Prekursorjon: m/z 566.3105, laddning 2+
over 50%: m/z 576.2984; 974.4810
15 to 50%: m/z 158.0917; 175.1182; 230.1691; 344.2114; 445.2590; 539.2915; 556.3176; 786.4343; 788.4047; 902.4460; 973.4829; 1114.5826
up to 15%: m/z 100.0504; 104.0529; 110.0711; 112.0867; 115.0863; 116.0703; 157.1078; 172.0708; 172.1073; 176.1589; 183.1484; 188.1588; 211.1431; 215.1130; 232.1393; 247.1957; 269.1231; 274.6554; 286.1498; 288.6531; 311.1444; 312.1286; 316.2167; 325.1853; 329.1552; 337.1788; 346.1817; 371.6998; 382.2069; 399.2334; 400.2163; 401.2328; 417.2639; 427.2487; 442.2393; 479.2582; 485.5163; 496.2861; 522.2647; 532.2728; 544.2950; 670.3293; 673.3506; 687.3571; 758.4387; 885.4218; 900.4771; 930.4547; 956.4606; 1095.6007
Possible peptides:
- [+229.1629]-NTMPLNGR - confident, 99%
Calculated monoisotopic mass: 1130.6069 Da | Precursor error: -0.4 ppm | Source protein: carbonic anhydrase (NEMVEDRAFT_v1g121435, A7SKA8) | Protein positions: 236-243 | Stretches of unproven order: none
Annotated peaks: 576.2984 b3 | 230.1691 whole tag | 445.2590 b2 | 175.1182 y1 | 556.3176 y5 | 344.2114 b1 | 788.4047 y7 | 539.2915 y5-NH3 | 158.0917 y1-NH3 | 786.4343 b5 | 329.1552 y3-NH3 | 112.0867 imm R-NH3 | 687.3571 y6 | 325.1853 int(PLN) | 215.1130 y2-NH3 | 900.4771 b6 | 104.0529 imm M | 417.2639 a2 | 316.2167 a1 | 232.1393 y2 | 183.1484 int(PL-CO) | 758.4387 a5 | 211.1431 int(PL) | 673.3506 b4 | 382.2069 int(PLNG) | 346.1817 y3 | 427.2487 b2-H2O | 172.0708 int(NG) | 157.1078 y1-H2O | 670.3293 y6-NH3 | 442.2393 y4-NH3

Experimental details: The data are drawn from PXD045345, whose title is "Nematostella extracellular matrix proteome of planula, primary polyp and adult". The sample was obtained from Nematostella vectensis. Digestion: trypsin. The instrument used was Q Exactive.